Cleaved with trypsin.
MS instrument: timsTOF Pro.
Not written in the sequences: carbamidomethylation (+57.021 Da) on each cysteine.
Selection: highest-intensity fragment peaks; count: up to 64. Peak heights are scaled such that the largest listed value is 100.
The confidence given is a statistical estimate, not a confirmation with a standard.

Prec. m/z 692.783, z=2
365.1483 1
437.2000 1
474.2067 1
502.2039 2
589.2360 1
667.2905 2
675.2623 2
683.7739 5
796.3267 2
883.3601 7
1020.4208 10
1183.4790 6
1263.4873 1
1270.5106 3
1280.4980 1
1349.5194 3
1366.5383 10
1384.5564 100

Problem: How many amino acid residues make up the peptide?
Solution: It contains 11 residues.

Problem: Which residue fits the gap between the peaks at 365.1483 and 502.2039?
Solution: The separation is 137.0556, consistent with histidine (H) at residue mass 137.0589.

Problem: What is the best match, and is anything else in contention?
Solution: NSYHSETEMMR - 99%

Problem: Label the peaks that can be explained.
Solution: y3 (437.2000), y5 (667.2905), y6 (796.3267), y7 (883.3601), y8 (1020.4208), y9 (1183.4790), y10 (1270.5106), b3 (365.1483), b4 (502.2039), b5 (589.2360), a4 (474.2067), parent-H2O^2 (683.7739), parent (1384.5564)

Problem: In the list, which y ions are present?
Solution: y3, y5, y6, y7, y8, y9 and y10.

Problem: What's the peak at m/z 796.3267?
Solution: The peak at m/z 796.3267 is the ion y6, which here means the last 6 residues (ETEMMR), charge 1+.

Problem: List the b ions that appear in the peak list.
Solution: b3, b4 and b5.

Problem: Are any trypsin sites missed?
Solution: None present.